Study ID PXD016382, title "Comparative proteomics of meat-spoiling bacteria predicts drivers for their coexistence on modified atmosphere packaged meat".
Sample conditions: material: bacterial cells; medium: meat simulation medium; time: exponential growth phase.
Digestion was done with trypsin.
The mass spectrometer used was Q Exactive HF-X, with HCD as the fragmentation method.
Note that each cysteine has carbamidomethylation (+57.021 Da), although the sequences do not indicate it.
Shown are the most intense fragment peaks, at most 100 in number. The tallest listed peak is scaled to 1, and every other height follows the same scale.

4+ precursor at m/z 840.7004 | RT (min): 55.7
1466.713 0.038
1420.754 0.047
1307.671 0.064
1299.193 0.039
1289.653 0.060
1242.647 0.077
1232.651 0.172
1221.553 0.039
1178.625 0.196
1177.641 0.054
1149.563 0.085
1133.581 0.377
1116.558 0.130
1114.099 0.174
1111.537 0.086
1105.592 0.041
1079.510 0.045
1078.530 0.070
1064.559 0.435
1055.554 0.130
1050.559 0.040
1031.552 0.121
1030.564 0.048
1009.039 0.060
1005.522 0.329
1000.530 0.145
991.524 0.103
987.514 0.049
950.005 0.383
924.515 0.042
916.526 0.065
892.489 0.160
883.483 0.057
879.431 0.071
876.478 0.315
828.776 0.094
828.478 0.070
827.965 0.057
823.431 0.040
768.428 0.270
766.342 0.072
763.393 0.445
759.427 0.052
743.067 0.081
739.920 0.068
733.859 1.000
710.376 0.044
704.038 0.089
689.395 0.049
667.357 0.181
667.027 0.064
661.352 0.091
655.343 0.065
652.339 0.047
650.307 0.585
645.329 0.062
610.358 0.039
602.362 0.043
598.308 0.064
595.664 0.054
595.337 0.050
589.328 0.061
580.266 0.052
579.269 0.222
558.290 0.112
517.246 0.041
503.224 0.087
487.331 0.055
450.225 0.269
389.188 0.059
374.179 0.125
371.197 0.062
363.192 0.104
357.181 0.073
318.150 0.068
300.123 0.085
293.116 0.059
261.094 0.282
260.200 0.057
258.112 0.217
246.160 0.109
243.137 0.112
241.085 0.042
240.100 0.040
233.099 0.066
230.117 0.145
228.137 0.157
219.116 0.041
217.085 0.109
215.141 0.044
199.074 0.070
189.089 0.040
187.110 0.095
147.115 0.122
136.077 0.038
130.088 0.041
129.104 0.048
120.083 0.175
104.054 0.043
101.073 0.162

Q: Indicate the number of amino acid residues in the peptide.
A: 31 residues long.

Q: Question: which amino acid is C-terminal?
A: Lysine, written K.

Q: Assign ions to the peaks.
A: y_1 +K 147.115 | y_3 +SE 363.192 | y_4 +S 450.225 | y_5 +E 579.269 | y_6 +A 650.307 | y_7 +I 763.393 | y_8 +L 876.478 | y_9 +E 1005.522 | y_10 +Q 1133.581 | y_11 +V 1232.651 | b_2 +FA 219.116 | b_5 +IEH 598.308 | b_8 +GIR 924.515 | b_11^2 +PVV 610.358 | b_13^2 +GT 689.395 | b_14^2 +T 739.920 | b_15^2 +G 768.428 | b_17^2 +FT 892.489 | b_18^2 +D 950.005 | b_19^2 +T 1000.530 | b_19^3 667.357 | b_20^2 +Q 1064.559 | b_21^2 +V 1114.099 | b_21^3 743.067 | b_23^2 +QE 1242.647 | b_24^2 +L 1299.193 | y_1-H2O 129.104 | y_1-NH3 130.088 | y_9-H2O 987.514 | y_10-NH3 1116.558 | y_10-H2O^2 558.290 | b_15-H2O^2 759.427 | b_17-H2O^2 883.483 | b_19-H2O^2 991.524 | b_20-H2O^2 1055.554 | int. TD-CO 189.089 | int. TD-H2O 199.074 | int. IE-CO 215.141 | int. TD 217.085 | int. QV 228.137 | int. TQ 230.117 | int. QE-H2O 240.100 | int. IE 243.137 | int. QE 258.112 | int. VQE 357.181 | int. QEL 371.197 | imm Q 101.073 | imm F 120.083

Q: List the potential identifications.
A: FAIEHGIRPVVGTTGFTDTQVQELIAESSEK
How sure: 90%
Further peaks fit a co-eluting peptide: DVPGYAQAIEEFDAR, 2+, precursor 840.91. Ions: y_2 246.160 | y_6 766.342 | y_7 879.431 | y_9 1078.530 | y_10 1149.563 | y_13 1466.713